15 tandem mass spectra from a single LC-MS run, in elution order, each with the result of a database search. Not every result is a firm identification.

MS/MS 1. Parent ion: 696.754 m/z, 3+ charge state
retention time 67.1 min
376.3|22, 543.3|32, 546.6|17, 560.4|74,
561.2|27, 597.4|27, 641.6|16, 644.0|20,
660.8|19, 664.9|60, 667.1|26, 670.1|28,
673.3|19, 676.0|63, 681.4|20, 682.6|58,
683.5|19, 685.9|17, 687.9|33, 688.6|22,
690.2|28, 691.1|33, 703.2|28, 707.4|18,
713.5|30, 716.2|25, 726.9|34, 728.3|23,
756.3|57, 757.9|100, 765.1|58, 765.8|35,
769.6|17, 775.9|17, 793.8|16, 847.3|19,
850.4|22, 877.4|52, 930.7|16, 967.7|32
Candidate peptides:
* [TMT6plex]-NK[TMT6plex]PVPAQSTFPSK[TMT6plex], 25%
* anything else, 75%
Interpreted peaks:
376.3|22 y1, 543.3|32 ?, 546.6|17 ?, 560.4|74 y3,
561.2|27 y3 M+1, 597.4|27 b7^2, 641.6|16 ?, 644.0|20 ?,
660.8|19 ?, 664.9|60 ?, 667.1|26 ?, 670.1|28 ?,
673.3|19 ?, 676.0|63 ?, 681.4|20 ?, 682.6|58 b9-18^2,
683.5|19 ?, 685.9|17 ?, 687.9|33 ?, 688.6|22 ?,
690.2|28 ?, 691.1|33 ?, 703.2|28 ?, 707.4|18 y4,
713.5|30 ?, 716.2|25 ?, 726.9|34 ?, 728.3|23 ?,
756.3|57 ?, 757.9|100 ?, 765.1|58 b10^2, 765.8|35 ?,
769.6|17 ?, 775.9|17 ?, 793.8|16 ?, 847.3|19 ?,
850.4|22 ?, 877.4|52 ?, 930.7|16 ?, 967.7|32 ?

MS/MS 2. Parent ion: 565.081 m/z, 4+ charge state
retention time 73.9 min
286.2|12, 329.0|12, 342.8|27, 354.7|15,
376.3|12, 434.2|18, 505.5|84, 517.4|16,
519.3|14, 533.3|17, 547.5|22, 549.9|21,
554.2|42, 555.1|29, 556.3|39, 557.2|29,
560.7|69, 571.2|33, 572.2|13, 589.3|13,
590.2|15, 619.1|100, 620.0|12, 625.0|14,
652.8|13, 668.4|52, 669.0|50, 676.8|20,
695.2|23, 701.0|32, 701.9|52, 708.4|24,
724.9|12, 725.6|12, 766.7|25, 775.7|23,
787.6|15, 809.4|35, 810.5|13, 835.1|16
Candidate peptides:
* [TMT6plex]-PK[TMT6plex]PIDVQVITHHMQR, 99%
Interpreted peaks:
286.2|12 y4^2 or y2-17, 329.0|12 ?, 342.8|27 b2^2, 354.7|15 y5^2,
376.3|12 ?, 434.2|18 y3, 505.5|84 b5^2, 517.4|16 ?,
519.3|14 ?, 533.3|17 ?, 547.5|22 ?, 549.9|21 ?,
554.2|42 ?, 555.1|29 ?, 556.3|39 ?, 557.2|29 ?,
560.7|69 parent-18^4, 571.2|33 y4, 572.2|13 y4 M+1, 589.3|13 ?,
590.2|15 ?, 619.1|100 b7^2, 620.0|12 ?, 625.0|14 y10^2,
652.8|13 ?, 668.4|52 b8^2, 669.0|50 ?, 676.8|20 ?,
695.2|23 b14^3, 701.0|32 ?, 701.9|52 ?, 708.4|24 y5,
724.9|12 b9^2, 725.6|12 ?, 766.7|25 b10-18^2, 775.7|23 b10^2,
787.6|15 y13^2, 809.4|35 y6, 810.5|13 y6 M+1, 835.1|16 b11-18^2

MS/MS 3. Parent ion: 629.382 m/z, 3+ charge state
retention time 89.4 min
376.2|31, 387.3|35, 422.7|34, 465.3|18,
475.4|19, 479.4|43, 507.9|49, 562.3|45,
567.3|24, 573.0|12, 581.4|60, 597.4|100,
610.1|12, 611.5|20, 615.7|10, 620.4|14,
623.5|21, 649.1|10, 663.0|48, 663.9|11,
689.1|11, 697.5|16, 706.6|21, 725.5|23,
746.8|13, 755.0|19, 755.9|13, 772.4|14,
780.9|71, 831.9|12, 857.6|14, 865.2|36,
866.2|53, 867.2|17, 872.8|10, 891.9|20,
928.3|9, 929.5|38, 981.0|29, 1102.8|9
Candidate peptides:
* [TMT6plex]-K[TMT6plex]GEAIGFYSVK[TMT6plex], 99%
Interpreted peaks:
376.2|31 y1, 387.3|35 b3^2, 422.7|34 b4^2, 465.3|18 y6^2,
475.4|19 y2, 479.4|43 b5^2, 507.9|49 b6^2, 562.3|45 y3,
567.3|24 ?, 573.0|12 ?, 581.4|60 b7^2, 597.4|100 ?,
610.1|12 ?, 611.5|20 ?, 615.7|10 ?, 620.4|14 ?,
623.5|21 parent-18^3, 649.1|10 ?, 663.0|48 b8^2, 663.9|11 ?,
689.1|11 ?, 697.5|16 b9-18^2, 706.6|21 b9^2, 725.5|23 y4,
746.8|13 ?, 755.0|19 ?, 755.9|13 ?, 772.4|14 ?,
780.9|71 ?, 831.9|12 ?, 857.6|14 ?, 865.2|36 ?,
866.2|53 ?, 867.2|17 ?, 872.8|10 ?, 891.9|20 ?,
928.3|9 ?, 929.5|38 y6, 981.0|29 ?, 1102.8|9 ?

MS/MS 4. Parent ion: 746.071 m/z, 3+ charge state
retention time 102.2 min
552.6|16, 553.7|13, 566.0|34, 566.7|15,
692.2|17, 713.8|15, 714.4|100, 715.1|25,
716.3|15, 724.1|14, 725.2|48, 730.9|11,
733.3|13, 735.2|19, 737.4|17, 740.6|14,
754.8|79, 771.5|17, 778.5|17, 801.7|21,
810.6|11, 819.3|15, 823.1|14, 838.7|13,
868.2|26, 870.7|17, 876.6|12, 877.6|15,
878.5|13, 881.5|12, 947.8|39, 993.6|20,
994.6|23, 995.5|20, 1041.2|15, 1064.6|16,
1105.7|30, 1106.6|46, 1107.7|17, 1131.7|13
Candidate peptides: unidentified

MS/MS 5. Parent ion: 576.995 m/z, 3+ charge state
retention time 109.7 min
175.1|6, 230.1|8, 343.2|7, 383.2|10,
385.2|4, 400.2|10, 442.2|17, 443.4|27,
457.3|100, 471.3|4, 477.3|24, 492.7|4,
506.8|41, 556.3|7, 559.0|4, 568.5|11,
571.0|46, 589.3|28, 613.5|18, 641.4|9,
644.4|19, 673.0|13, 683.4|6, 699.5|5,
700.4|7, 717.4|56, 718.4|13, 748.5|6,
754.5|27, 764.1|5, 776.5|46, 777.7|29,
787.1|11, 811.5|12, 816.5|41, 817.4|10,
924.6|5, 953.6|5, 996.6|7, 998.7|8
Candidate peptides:
* [TMT6plex]-AAALGYHVQFGPLR, 99%
Interpreted peaks:
175.1|6 y1, 230.1|8 ?, 343.2|7 ?, 383.2|10 ?,
385.2|4 y3, 400.2|10 ?, 442.2|17 y4, 443.4|27 b3,
457.3|100 b7^2, 471.3|4 ?, 477.3|24 y8^2 or y13^3, 492.7|4 ?,
506.8|41 b8^2, 556.3|7 b4, 559.0|4 y9^2, 568.5|11 ?,
571.0|46 ?, 589.3|28 y5, 613.5|18 b5, 641.4|9 ?,
644.4|19 ?, 673.0|13 b11^2, 683.4|6 ?, 699.5|5 y6-18,
700.4|7 y6-17, 717.4|56 y6, 718.4|13 y6 M+1, 748.5|6 a6,
754.5|27 ?, 764.1|5 ?, 776.5|46 b6, 777.7|29 b13^2,
787.1|11 ?, 811.5|12 ?, 816.5|41 y7, 817.4|10 y7 M+1,
924.6|5 ?, 953.6|5 y8, 996.6|7 ?, 998.7|8 ?

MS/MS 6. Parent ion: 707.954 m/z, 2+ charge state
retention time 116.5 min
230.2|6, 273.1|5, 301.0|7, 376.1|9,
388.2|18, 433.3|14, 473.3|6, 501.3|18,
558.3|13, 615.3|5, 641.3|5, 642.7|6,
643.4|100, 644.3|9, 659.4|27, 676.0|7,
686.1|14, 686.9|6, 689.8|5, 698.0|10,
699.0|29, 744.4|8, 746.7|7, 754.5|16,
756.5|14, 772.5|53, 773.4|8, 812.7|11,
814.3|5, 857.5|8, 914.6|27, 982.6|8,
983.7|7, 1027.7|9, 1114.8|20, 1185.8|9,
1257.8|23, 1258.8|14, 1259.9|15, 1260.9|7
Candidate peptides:
* [TMT6plex]-ASLGTLPLGK[TMT6plex], 99%
Interpreted peaks:
230.2|6 ?, 273.1|5 a1, 301.0|7 ?, 376.1|9 y1,
388.2|18 b2, 433.3|14 y2, 473.3|6 a3, 501.3|18 b3,
558.3|13 b4, 615.3|5 ?, 641.3|5 b5-18, 642.7|6 ?,
643.4|100 y4, 644.3|9 y4 M+1, 659.4|27 b5, 676.0|7 ?,
686.1|14 ?, 686.9|6 ?, 689.8|5 ?, 698.0|10 ?,
699.0|29 parent-18^2, 744.4|8 ?, 746.7|7 ?, 754.5|16 b6-18,
756.5|14 y5, 772.5|53 b6, 773.4|8 b6 M+1, 812.7|11 ?,
814.3|5 ?, 857.5|8 y6, 914.6|27 y7, 982.6|8 b8,
983.7|7 ?, 1027.7|9 y8, 1114.8|20 y9, 1185.8|9 ?,
1257.8|23 ?, 1258.8|14 ?, 1259.9|15 ?, 1260.9|7 ?

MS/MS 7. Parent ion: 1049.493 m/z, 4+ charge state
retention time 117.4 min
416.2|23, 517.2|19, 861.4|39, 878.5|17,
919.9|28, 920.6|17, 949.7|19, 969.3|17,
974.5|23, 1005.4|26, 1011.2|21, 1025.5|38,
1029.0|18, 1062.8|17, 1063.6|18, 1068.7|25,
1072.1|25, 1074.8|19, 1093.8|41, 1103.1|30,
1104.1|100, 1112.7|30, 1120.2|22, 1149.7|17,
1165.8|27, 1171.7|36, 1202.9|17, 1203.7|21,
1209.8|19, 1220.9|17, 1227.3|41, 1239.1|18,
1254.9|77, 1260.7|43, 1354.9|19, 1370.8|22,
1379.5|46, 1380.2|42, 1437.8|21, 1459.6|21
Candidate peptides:
* [TMT6plex]-LYGITTALSQC[Carbamidomethyl]PQGHNYC[Carbamidomethyl]SVNN[Deamidated]GGC[Carbamidomethyl]THLC[Carbamidomethyl]LATPGSR, 35%
* [TMT6plex]-LYGITTALSQC[Carbamidomethyl]PQGHNYC[Carbamidomethyl]SVNNGGC[Carbamidomethyl]THLC[Carbamidomethyl]LATPGSR as its M+1 isotope, 25%
* [TMT6plex]-LYGITTALSQC[Carbamidomethyl]PQGHN[Deamidated]YC[Carbamidomethyl]SVNNGGC[Carbamidomethyl]THLC[Carbamidomethyl]LATPGSR, 10%
* [TMT6plex]-LYGITTALSQC[Carbamidomethyl]PQ[Deamidated]GHNYC[Carbamidomethyl]SVNNGGC[Carbamidomethyl]THLC[Carbamidomethyl]LATPGSR, 10%
* anything else, 20%
Interpreted peaks, taking the likeliest candidate:
416.2|23 y4, 517.2|19 y5, 861.4|39 y8, 878.5|17 b6,
919.9|28 ?, 920.6|17 ?, 949.7|19 b7, 969.3|17 ?,
974.5|23 y9, 1005.4|26 ?, 1011.2|21 ?, 1025.5|38 ?,
1029.0|18 ?, 1062.8|17 b8, 1063.6|18 ?, 1068.7|25 ?,
1072.1|25 ?, 1074.8|19 b27^3, 1093.8|41 ?, 1103.1|30 ?,
1104.1|100 y20-18^2, 1112.7|30 y20^2 or b28^3, 1120.2|22 ?, 1149.7|17 b9,
1165.8|27 b29^3, 1171.7|36 ?, 1202.9|17 ?, 1203.7|21 ?,
1209.8|19 ?, 1220.9|17 ?, 1227.3|41 b31^3, 1239.1|18 ?,
1254.9|77 ?, 1260.7|43 b32^3 or b10-17, 1354.9|19 ?, 1370.8|22 ?,
1379.5|46 y25^2, 1380.2|42 ?, 1437.8|21 b11, 1459.6|21 y26^2

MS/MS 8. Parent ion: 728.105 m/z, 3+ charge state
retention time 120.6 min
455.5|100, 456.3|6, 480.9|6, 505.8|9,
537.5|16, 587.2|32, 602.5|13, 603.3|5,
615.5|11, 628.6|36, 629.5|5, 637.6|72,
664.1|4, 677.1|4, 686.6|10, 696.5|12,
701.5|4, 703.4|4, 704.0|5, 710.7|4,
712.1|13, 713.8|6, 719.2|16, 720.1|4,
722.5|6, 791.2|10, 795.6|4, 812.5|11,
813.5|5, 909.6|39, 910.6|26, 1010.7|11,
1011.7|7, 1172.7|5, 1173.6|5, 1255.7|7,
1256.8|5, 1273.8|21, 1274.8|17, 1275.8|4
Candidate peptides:
* [TMT6plex]-GHP[Oxidation]GPP[Oxidation]GVLVTPPLP[Oxidation]LK[TMT6plex], 25%
* [TMT6plex]-GHPGP[Oxidation]P[Oxidation]GVLVTPPLP[Oxidation]LK[TMT6plex], 10%
* anything else, 65%
Interpreted peaks, taking the likeliest candidate:
455.5|100 y6^2, 456.3|6 ?, 480.9|6 b8^2, 505.8|9 y7^2,
537.5|16 b9^2 or b3, 587.2|32 b10^2, 602.5|13 y3, 603.3|5 y3 M+1,
615.5|11 ?, 628.6|36 b11-18^2, 629.5|5 ?, 637.6|72 b11^2,
664.1|4 ?, 677.1|4 ?, 686.6|10 ?, 696.5|12 ?,
701.5|4 ?, 703.4|4 ?, 704.0|5 ?, 710.7|4 ?,
712.1|13 ?, 713.8|6 ?, 719.2|16 ?, 720.1|4 ?,
722.5|6 ?, 791.2|10 b14^2, 795.6|4 ?, 812.5|11 y5,
813.5|5 y5 M+1, 909.6|39 y6, 910.6|26 y6 M+1, 1010.7|11 y7,
1011.7|7 y7 M+1, 1172.7|5 b10, 1173.6|5 ?, 1255.7|7 b11-18,
1256.8|5 b11-18 M+1, 1273.8|21 b11, 1274.8|17 b11 M+1, 1275.8|4 ?

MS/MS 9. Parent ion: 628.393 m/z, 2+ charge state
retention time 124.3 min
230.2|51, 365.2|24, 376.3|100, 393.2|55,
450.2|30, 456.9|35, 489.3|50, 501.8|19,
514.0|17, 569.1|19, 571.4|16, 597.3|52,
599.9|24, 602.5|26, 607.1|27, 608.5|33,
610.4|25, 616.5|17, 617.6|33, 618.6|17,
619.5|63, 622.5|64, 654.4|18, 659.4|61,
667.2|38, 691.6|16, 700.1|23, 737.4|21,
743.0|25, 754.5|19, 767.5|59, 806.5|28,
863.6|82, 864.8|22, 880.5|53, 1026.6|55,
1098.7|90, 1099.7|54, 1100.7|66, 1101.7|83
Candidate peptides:
* [TMT6plex]-YGFGLIK[TMT6plex], 99%
Interpreted peaks:
230.2|51 ?, 365.2|24 a1, 376.3|100 y1, 393.2|55 b1,
450.2|30 b2, 456.9|35 ?, 489.3|50 y2, 501.8|19 ?,
514.0|17 ?, 569.1|19 ?, 571.4|16 ?, 597.3|52 b3,
599.9|24 ?, 602.5|26 y3, 607.1|27 ?, 608.5|33 ?,
610.4|25 ?, 616.5|17 ?, 617.6|33 ?, 618.6|17 ?,
619.5|63 parent-18^2, 622.5|64 ?, 654.4|18 b4, 659.4|61 y4,
667.2|38 ?, 691.6|16 ?, 700.1|23 ?, 737.4|21 ?,
743.0|25 ?, 754.5|19 ?, 767.5|59 b5, 806.5|28 y5,
863.6|82 y6, 864.8|22 y6 M+1, 880.5|53 b6, 1026.6|55 ?,
1098.7|90 ?, 1099.7|54 ?, 1100.7|66 ?, 1101.7|83 ?

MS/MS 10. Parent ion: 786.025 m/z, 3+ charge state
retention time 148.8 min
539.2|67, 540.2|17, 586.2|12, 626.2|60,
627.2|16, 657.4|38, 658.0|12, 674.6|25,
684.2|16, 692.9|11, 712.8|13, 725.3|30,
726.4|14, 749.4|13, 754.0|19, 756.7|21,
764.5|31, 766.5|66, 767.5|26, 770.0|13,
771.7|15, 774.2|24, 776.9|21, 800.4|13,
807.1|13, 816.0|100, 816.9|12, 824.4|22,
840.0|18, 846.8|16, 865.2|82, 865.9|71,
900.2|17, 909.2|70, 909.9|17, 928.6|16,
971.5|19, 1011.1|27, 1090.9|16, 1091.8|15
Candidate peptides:
* [TMT6plex]-MFFTC[Carbamidomethyl]GPNEAM[Oxidation]VVSGFC[Carbamidomethyl]R as its M+1 isotope, 90%
Interpreted peaks:
539.2|67 y4, 540.2|17 y4 M+1, 586.2|12 y10^2, 626.2|60 y5,
627.2|16 y5 M+1, 657.4|38 b9^2, 658.0|12 ?, 674.6|25 ?,
684.2|16 ?, 692.9|11 b10^2, 712.8|13 ?, 725.3|30 y6,
726.4|14 y6 M+1, 749.4|13 ?, 754.0|19 ?, 756.7|21 ?,
764.5|31 ?, 766.5|66 b11^2, 767.5|26 ?, 770.0|13 ?,
771.7|15 ?, 774.2|24 ?, 776.9|21 ?, 800.4|13 y14^2,
807.1|13 b12-18^2, 816.0|100 b12^2, 816.9|12 ?, 824.4|22 y7,
840.0|18 ?, 846.8|16 ?, 865.2|82 b13^2, 865.9|71 ?,
900.2|17 b14-18^2, 909.2|70 b14^2, 909.9|17 ?, 928.6|16 b15-18^2,
971.5|19 y8, 1011.1|27 b16^2, 1090.9|16 ?, 1091.8|15 ?

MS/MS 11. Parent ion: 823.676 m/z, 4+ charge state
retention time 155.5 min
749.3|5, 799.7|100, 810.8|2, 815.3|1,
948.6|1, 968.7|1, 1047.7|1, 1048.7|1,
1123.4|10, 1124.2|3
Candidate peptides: none found

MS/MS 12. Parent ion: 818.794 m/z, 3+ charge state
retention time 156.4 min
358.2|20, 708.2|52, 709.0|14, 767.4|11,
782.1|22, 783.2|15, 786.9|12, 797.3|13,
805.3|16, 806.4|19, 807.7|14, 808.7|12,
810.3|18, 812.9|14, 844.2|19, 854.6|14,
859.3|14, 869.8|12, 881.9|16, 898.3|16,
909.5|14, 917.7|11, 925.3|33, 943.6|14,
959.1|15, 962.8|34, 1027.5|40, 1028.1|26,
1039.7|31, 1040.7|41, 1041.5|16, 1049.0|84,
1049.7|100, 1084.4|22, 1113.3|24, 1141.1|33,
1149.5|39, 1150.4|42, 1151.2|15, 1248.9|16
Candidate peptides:
* [TMT6plex]-QPVNVFLSSGRPPSVEELLR as its M+1 isotope, 70%
* anything else, 30%
Interpreted peaks:
358.2|20 b1, 708.2|52 b11^2, 709.0|14 ?, 767.4|11 b5,
782.1|22 ?, 783.2|15 ?, 786.9|12 ?, 797.3|13 ?,
805.3|16 b13^2, 806.4|19 ?, 807.7|14 ?, 808.7|12 ?,
810.3|18 ?, 812.9|14 ?, 844.2|19 y15^2, 854.6|14 ?,
859.3|14 ?, 869.8|12 ?, 881.9|16 ?, 898.3|16 b15^2,
909.5|14 ?, 917.7|11 ?, 925.3|33 ?, 943.6|14 ?,
959.1|15 ?, 962.8|34 b16^2, 1027.5|40 b7 or b17^2, 1028.1|26 ?,
1039.7|31 y9, 1040.7|41 ?, 1041.5|16 ?, 1049.0|84 y19^2,
1049.7|100 ?, 1084.4|22 ?, 1113.3|24 ?, 1141.1|33 ?,
1149.5|39 ?, 1150.4|42 ?, 1151.2|15 ?, 1248.9|16 ?

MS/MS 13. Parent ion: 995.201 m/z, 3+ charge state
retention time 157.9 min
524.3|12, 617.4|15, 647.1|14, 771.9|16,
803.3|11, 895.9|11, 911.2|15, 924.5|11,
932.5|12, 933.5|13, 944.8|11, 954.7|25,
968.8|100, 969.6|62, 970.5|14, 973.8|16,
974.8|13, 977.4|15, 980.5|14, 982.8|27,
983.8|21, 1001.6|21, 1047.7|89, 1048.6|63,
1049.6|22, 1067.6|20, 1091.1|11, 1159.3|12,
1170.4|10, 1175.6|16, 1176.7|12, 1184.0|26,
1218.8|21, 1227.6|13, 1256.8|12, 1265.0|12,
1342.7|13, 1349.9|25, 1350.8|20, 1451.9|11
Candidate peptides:
* [TMT6plex]-Q[Deamidated]LLHNFPPDQLTSSGAPFWSGPK[TMT6plex], 25%
* [TMT6plex]-QLLHNFPPDQ[Deamidated]LTSSGAPFWSGPK[TMT6plex], 25%
* [TMT6plex]-QLLHNFPPDQLTSSGAPFWSGPK[TMT6plex] as its M+1 isotope, 15%
* [TMT6plex]-QLLHN[Deamidated]FPPDQLTSSGAPFWSGPK[TMT6plex], 10%
* anything else, 25%
Interpreted peaks, taking the likeliest candidate:
524.3|12 y7^2, 617.4|15 y4, 647.1|14 b9^2, 771.9|16 ?,
803.3|11 y5, 895.9|11 ?, 911.2|15 ?, 924.5|11 b15-18^2,
932.5|12 y6-18, 933.5|13 b15^2 or y6-17, 944.8|11 ?, 954.7|25 ?,
968.8|100 b16^2, 969.6|62 ?, 970.5|14 ?, 973.8|16 ?,
974.8|13 ?, 977.4|15 ?, 980.5|14 ?, 982.8|27 ?,
983.8|21 ?, 1001.6|21 ?, 1047.7|89 y7, 1048.6|63 y7 M+1,
1049.6|22 ?, 1067.6|20 ?, 1091.1|11 b18^2, 1159.3|12 ?,
1170.4|10 ?, 1175.6|16 y9, 1176.7|12 y9 M+1, 1184.0|26 b19^2,
1218.8|21 b20-18^2, 1227.6|13 b20^2, 1256.8|12 ?, 1265.0|12 ?,
1342.7|13 ?, 1349.9|25 y11, 1350.8|20 y11 M+1, 1451.9|11 ?

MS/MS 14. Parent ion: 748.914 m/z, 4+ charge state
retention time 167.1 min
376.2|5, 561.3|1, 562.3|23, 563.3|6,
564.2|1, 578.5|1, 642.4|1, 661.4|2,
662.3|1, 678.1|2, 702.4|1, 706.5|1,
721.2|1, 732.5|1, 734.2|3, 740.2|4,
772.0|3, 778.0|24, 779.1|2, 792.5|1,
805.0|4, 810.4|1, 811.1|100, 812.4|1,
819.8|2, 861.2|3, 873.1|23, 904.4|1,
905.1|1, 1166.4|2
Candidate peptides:
* [TMT6plex]-AGQVVTIWAAGAGATHSPPTDLVWK[TMT6plex] as its M+1 isotope, 80%
* anything else, 20%
Interpreted peaks:
376.2|5 y1, 561.3|1 ?, 562.3|23 y2, 563.3|6 y2 M+1,
564.2|1 ?, 578.5|1 ?, 642.4|1 ?, 661.4|2 y3,
662.3|1 y3 M+1, 678.1|2 b12^2, 702.4|1 ?, 706.5|1 ?,
721.2|1 ?, 732.5|1 ?, 734.2|3 ?, 740.2|4 ?,
772.0|3 ?, 778.0|24 ?, 779.1|2 ?, 792.5|1 ?,
805.0|4 ?, 810.4|1 ?, 811.1|100 ?, 812.4|1 ?,
819.8|2 ?, 861.2|3 b16^2, 873.1|23 ?, 904.4|1 ?,
905.1|1 ?, 1166.4|2 ?

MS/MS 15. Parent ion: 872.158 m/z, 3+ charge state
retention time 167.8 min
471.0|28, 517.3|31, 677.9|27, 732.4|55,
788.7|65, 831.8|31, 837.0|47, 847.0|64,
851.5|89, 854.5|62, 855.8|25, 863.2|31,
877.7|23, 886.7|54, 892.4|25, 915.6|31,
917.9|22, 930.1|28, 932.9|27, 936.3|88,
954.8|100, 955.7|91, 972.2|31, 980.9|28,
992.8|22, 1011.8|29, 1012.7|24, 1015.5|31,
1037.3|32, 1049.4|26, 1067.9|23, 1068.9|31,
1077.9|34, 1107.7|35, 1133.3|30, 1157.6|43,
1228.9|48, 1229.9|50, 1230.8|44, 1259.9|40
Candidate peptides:
* [TMT6plex]-ALLQERPSTESMQAVILGLTAR as its M+1 isotope, 60%
* anything else, 40%
Interpreted peaks:
471.0|28 b6^2, 517.3|31 y5, 677.9|27 b10^2, 732.4|55 ?,
788.7|65 ?, 831.8|31 ?, 837.0|47 ?, 847.0|64 ?,
851.5|89 ?, 854.5|62 ?, 855.8|25 ?, 863.2|31 ?,
877.7|23 b14-18^2, 886.7|54 b14^2, 892.4|25 ?, 915.6|31 y17^2,
917.9|22 ?, 930.1|28 ?, 932.9|27 ?, 936.3|88 b15^2,
954.8|100 ?, 955.7|91 ?, 972.2|31 ?, 980.9|28 ?,
992.8|22 b16^2, 1011.8|29 ?, 1012.7|24 ?, 1015.5|31 ?,
1037.3|32 ?, 1049.4|26 b17^2, 1067.9|23 ?, 1068.9|31 ?,
1077.9|34 b18^2, 1107.7|35 ?, 1133.3|30 ?, 1157.6|43 y21^2,
1228.9|48 ?, 1229.9|50 ?, 1230.8|44 ?, 1259.9|40 y12

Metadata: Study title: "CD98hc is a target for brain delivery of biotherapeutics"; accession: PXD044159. The sample is from Homo sapiens. Proteolysis was carried out with trypsin. Note that the data were acquired on Orbitrap Fusion with CID fragmentation. Fragments were measured at unit resolution, so match them within 0.5 m/z.